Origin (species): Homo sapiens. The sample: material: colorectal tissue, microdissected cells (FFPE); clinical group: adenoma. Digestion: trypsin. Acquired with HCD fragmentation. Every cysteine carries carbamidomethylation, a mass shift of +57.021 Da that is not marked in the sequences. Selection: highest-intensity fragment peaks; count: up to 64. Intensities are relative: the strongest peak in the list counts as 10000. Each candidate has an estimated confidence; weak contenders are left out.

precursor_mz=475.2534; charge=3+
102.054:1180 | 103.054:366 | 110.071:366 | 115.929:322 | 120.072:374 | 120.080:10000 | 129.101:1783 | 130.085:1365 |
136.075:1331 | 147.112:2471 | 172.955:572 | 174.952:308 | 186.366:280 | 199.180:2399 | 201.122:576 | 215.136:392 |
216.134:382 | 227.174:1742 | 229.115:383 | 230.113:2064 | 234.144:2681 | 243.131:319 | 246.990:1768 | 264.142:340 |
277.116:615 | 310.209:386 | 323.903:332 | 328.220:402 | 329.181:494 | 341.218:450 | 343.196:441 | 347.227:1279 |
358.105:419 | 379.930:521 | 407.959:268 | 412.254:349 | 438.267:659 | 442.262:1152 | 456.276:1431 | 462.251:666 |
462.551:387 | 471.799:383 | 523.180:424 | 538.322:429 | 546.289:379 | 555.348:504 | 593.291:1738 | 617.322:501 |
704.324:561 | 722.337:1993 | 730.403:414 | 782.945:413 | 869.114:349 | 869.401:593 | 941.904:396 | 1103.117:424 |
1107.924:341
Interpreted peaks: 102.054 imm. E, 120.080 imm. F, 129.101 y1-H2O+, 130.085 y1-NH3+, 147.112 y1+, 199.180 a2+, 201.122 int(IS), 215.136 int(IT), 216.134 y2-H2O+, 227.174 b2+, 229.115 int(DI), 230.113 int(TQ), 234.144 y2+, 277.116 int(FE), 310.209 b3-H2O+, 328.220 b3+, 329.181 int(TQV), 343.196 int(ITQ), 347.227 y3+, 438.267 b4-H2O+, 442.262 int(ITQV), 456.276 b4+, 462.251 y4+, 523.180 int(FEMD), 538.322 b5-NH3+, 555.348 b5+, 593.291 y5+, 704.324 y6-H2O+, 722.337 y6+, 869.401 y7+
Candidates, best first:
  IITQVFEMDISK (confidence 99%)
Modified residues: none; Elemental formula: C64H106N14O20S; Calculated monoisotopic mass: 1422.7429 Da; Bond coverage: 10 of 11; Protein: TBC1 domain family member 4 (TBC1D4, O60343); Residues: 1159-1170; Protein's organism: Homo sapiens